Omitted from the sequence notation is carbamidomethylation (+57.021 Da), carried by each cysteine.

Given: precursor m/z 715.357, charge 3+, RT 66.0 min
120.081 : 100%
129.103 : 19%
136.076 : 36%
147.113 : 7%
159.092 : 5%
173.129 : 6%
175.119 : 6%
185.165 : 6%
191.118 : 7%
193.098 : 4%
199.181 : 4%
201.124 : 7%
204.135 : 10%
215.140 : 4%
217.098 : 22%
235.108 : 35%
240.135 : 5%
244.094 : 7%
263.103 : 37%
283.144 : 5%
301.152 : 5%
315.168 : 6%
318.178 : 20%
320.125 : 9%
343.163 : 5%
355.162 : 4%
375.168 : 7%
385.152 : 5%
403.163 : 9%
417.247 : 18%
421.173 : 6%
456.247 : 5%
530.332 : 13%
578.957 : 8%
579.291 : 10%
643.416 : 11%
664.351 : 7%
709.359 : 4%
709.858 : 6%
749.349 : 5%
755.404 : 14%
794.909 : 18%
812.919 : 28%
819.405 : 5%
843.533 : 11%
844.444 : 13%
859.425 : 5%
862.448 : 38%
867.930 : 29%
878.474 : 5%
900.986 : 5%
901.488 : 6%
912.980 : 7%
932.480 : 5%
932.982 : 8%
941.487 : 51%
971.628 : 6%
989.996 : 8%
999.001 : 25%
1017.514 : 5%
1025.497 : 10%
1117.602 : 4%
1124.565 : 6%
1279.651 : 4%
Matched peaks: 147.113 -> y1 +K, 204.135 -> y2 +G, 318.178 -> y3 +N, 417.247 -> y4 +V, 530.332 -> y5 +I, 643.416 -> y6 +L, 843.533 -> y8 +SL, 971.628 -> y9 +K, 755.404 -> y13²⁺, 812.919 -> y14²⁺ +D, 862.448 -> y15²⁺ +V, 912.980 -> y16²⁺ +T, 941.487 -> y17²⁺ +G, 999.001 -> y18²⁺ +D, 263.103 -> b2 +FD, 320.125 -> b3 +G, 421.173 -> b4 +T, 129.103 -> y1-H2O, 301.152 -> y3-NH3, 932.480 -> y17-H2O²⁺, 932.982 -> y17-NH3²⁺, 989.996 -> y18-H2O²⁺, 403.163 -> b4-H2O, 235.108 -> a2, 709.359 -> precursor-H2O³⁺, 173.129 -> int. TV-CO, 201.124 -> int. TV, 120.081 -> immonium F, 136.076 -> immonium Y
Proposed sequence: FDGTVDYDMEKSLLIVNGK
Probability: 65%
Alternatives: FDGTVDFDM[Oxidation]EKSLLIVNGK (35%)
Observed mass: 2143.049 Da

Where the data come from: Experimental condition: organism: mouse cecal microbiota; treatment: 100% U-13C glucose labelling; medium: deoxygenated M9 medium with 0.3 g/L sodium thioglycolate; setting: anaerobic incubation. Digestion: trypsin. Precursors were fragmented using HCD; instrument: Orbitrap Fusion Lumos.